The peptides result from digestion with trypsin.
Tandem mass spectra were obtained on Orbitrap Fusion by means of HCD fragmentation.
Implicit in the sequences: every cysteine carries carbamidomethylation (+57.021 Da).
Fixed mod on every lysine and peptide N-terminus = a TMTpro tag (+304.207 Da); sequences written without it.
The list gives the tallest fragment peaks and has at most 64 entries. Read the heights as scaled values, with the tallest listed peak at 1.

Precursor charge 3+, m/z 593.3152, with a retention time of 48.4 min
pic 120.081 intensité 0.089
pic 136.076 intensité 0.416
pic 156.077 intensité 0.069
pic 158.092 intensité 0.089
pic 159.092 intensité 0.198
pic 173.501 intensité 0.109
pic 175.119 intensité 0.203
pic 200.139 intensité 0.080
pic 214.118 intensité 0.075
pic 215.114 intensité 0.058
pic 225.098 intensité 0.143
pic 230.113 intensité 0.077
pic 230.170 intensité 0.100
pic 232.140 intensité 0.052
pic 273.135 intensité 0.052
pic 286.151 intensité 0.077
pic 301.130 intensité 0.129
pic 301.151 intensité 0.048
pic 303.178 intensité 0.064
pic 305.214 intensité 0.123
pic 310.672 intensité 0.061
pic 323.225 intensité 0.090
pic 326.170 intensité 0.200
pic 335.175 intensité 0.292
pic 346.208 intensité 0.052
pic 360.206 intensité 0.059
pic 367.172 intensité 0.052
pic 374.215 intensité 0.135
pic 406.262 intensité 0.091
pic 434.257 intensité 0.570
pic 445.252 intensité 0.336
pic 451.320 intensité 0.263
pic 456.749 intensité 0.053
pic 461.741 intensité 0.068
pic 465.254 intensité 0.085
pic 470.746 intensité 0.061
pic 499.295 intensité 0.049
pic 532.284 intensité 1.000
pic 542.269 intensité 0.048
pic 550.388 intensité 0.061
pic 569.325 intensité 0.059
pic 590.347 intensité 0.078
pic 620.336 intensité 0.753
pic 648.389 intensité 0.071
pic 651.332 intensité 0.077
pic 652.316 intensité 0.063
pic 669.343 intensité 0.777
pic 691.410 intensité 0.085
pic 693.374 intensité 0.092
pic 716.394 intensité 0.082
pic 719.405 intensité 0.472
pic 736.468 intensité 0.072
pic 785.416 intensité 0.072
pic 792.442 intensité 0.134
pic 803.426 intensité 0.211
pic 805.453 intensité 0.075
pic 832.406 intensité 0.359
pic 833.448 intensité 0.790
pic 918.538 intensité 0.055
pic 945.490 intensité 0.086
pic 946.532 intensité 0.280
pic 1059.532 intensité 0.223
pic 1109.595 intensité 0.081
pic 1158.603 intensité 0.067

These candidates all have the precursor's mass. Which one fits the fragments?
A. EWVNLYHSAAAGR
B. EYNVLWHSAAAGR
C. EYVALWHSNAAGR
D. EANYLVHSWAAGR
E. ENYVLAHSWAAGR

Answer: A

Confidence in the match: 0.99
Fragment ions: 136.076 (immonium Y), 158.092 (y1-NH3), 159.092 (immonium W), 175.119 (y1), 214.118 (VN internal), 215.114 (y2-NH3), 225.098 (HS internal), 230.113 (SAA internal), 232.140 (y2), 273.135 (YH-CO internal), 286.151 (y3-NH3), 301.130 (YH internal), 301.151 (SAAA internal), 303.178 (y3), 305.214 (tag ion), 326.170 (y7-H2O++), 335.175 (y7++), 367.172 (HSAA internal), 374.215 (y4), 406.262 (a1), 434.257 (b1), 445.252 (y5), 532.284 (y6), 620.336 (b2), 651.332 (y7-H2O), 652.316 (y7-NH3), 669.343 (y7), 691.410 (a3), 719.405 (b3), 805.453 (a4), 832.406 (y8), 833.448 (b4), 918.538 (a5), 945.490 (y9), 946.532 (b5), 1059.532 (y10), 1109.595 (b6), 1158.603 (y11)